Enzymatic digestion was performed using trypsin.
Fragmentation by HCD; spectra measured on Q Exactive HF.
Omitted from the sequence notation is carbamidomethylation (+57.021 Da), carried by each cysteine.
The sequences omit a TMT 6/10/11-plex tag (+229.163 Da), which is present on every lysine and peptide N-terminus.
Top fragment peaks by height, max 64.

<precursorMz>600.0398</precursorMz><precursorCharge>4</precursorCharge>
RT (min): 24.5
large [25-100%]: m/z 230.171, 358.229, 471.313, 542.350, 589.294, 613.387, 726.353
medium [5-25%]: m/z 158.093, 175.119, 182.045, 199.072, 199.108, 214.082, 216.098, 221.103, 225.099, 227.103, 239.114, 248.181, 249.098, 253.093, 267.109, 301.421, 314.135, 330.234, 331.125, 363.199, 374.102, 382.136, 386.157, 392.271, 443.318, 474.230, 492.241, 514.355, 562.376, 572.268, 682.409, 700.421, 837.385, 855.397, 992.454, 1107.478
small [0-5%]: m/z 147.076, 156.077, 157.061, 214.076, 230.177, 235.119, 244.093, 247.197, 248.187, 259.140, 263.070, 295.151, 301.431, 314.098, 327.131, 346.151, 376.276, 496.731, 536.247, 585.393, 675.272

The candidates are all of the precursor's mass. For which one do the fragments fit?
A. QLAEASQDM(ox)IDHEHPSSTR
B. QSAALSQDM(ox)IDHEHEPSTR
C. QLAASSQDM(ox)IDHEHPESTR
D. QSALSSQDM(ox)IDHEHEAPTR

Candidate C: QLAASSQDM(ox)IDHEHPESTR. Matches (b and y ions) = 5 for A, 11 for B, 15 for C and 2 for D.

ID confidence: 99%
Explained peaks:
mz,ion
471.31,b2
358.23,b1
589.29,y5
542.35,b3
613.39,b4
726.35,y6
230.17,tag ion
363.20,y3
175.12,y1
992.45,y8
330.23,a1
855.40,y7
267.11,internal HE
492.24,y4
253.09,internal DH
700.42,b5
382.14,internal DHE
443.32,a2
682.41,b5-H2O
239.11,internal HE-CO
1107.48,y9
572.27,y5-NH3
225.10,internal DH-CO
216.10,internal SQ
249.10,internal HE-H2O
199.11,internal PE-CO
227.10,internal PE
314.14,internal PES
514.36,a3
331.13,internal SQD
158.09,y1-NH3
474.23,y4-H2O
837.39,y7-H2O
244.09,internal QD
295.15,y5^2
259.14,y2-NH3
585.39,a4
235.12,internal HP
263.07,internal DM(ox)
496.73,y8^2